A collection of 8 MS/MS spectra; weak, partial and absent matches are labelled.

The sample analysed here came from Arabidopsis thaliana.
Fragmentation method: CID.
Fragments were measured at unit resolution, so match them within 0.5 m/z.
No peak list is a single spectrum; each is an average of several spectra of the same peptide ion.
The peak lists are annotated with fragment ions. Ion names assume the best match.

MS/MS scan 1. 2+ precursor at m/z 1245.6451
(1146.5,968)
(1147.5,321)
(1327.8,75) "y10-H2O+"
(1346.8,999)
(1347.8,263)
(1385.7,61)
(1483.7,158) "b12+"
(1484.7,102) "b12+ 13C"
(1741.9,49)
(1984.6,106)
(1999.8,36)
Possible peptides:
- (itraq8)-GMFGMTTDPAAVQELEGK(itraq8) (possible, 60%)

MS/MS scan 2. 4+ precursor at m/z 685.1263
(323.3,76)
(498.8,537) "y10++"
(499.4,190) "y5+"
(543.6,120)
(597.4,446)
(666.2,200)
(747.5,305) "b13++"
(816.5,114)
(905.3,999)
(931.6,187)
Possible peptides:
- (itraq8)-MPQVVAPAAGPIGFTPMATPGVAPR (possible, 60%)

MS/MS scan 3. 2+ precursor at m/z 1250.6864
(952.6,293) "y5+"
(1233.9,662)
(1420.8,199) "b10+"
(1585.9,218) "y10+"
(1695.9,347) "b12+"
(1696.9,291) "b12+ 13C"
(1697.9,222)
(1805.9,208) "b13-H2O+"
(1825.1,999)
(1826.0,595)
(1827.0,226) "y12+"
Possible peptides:
- (itraq8)-NGVVQLIYNN(deam)QFQPEK(itraq8) (possible, 40%)
- (itraq8)-N(deam)GVVQLIYNNQFQPEK(itraq8) (unlikely, 20%)
- (itraq8)-NGVVQLIYN(deam)NQFQPEK(itraq8) (unlikely, 10%)
- (itraq8)-NGVVQLIYNNQ(deam)FQPEK(itraq8) (unlikely, 10%)
Same sequence; the site is what is uncertain.

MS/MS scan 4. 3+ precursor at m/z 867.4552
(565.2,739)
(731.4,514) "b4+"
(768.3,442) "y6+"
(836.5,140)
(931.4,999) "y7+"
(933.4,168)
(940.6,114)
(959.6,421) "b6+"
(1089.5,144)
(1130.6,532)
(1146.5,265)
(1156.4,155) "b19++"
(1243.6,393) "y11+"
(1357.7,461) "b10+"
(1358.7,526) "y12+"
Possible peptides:
- (itraq8)-ILAELDAVLDVGGVYDPEHDR (probable, 90%)
Molecular formula: C108[13C]7H182N29[15N]O38 | Calculated mass: 2599.3437 Da

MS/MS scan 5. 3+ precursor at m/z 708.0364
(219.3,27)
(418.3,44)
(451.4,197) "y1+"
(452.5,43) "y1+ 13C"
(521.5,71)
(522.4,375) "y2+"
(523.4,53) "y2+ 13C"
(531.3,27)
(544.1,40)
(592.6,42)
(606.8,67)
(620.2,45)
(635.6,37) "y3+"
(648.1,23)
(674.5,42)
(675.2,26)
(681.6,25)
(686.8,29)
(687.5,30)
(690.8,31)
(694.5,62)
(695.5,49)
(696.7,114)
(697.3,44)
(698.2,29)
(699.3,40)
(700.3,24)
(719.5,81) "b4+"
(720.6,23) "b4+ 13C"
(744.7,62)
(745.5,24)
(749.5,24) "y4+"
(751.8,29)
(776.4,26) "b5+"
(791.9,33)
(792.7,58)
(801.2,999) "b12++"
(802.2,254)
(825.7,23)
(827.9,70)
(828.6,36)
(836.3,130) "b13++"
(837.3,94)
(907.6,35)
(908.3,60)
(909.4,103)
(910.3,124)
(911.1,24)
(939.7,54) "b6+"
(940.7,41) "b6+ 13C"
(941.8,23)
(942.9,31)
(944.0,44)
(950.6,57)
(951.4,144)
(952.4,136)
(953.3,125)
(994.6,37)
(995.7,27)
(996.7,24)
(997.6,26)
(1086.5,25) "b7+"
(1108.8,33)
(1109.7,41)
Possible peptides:
- (itraq8)-SEVVGYM(ox)GDDNLAK(itraq8) (confident, 99%)
Molecular formula: C77[13C]14H148N22[15N]2O31S | Calculated mass: 2121.0873 Da | Protein's organism: Arabidopsis thaliana

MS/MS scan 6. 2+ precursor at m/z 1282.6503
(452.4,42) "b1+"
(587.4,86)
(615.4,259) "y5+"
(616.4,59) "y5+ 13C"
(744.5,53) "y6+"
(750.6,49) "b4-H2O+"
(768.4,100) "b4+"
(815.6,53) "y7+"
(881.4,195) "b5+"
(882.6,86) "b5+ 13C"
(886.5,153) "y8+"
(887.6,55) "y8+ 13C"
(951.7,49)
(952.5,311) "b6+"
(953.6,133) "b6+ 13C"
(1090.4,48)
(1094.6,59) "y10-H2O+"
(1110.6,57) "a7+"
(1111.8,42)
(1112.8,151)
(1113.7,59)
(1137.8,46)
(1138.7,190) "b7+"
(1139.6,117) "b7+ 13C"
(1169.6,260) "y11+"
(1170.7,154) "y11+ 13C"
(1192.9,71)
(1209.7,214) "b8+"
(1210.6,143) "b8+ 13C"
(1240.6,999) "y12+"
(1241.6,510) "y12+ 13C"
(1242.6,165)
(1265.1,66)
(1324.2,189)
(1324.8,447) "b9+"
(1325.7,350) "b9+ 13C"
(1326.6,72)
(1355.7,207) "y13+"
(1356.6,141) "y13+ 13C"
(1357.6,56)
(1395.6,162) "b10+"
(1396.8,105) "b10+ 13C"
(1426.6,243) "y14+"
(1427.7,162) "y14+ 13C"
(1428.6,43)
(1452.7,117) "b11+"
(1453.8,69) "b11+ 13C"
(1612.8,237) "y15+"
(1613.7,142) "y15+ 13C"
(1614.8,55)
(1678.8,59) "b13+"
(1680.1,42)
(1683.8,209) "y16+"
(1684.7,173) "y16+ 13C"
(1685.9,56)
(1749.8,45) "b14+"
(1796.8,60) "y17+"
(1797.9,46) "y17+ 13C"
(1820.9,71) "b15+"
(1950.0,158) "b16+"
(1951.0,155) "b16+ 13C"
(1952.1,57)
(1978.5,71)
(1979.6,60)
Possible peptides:
- (itraq8)-FTSQLAWADAGPEAAEPEITR (confident, 99%)
Molecular formula: C107[13C]7H174N29[15N]O37 | Calculated mass: 2563.2861 Da

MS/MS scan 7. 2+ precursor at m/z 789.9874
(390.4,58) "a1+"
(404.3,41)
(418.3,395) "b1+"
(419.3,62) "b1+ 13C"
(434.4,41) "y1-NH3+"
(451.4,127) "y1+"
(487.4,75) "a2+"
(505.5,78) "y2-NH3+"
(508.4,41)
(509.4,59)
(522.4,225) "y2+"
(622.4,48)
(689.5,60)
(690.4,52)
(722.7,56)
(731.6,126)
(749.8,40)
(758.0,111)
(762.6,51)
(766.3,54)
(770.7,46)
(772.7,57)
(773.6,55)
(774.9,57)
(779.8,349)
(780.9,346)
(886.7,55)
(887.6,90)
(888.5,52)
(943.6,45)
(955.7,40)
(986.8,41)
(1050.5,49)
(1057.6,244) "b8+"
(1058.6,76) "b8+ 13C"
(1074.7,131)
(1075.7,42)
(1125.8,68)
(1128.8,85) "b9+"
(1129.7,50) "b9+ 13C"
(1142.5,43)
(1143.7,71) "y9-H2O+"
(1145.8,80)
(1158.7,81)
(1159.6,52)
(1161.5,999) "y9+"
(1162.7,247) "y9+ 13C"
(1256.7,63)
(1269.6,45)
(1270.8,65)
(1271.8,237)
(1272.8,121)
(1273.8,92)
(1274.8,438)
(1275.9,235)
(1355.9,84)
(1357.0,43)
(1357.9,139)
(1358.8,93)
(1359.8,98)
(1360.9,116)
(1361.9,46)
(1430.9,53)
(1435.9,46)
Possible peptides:
- (itraq8)-LPTGALQ(deam)AAK(itraq8) (likely, 75%)

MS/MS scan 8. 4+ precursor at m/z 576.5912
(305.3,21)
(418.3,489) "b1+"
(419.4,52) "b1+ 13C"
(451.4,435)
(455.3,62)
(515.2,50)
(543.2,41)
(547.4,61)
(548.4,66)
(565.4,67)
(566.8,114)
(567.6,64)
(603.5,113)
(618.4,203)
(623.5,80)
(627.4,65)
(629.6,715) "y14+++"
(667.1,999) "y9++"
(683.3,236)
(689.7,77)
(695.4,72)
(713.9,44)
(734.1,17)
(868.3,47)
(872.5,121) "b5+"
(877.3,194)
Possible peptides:
- (itraq8)-IPLDEVEPASEIVK(itraq8)R (probable, 90%)
Molecular formula: C89[13C]14H175N25[15N]2O31 | Calculated mass: 2302.3358 Da | Protein's organism: Arabidopsis thaliana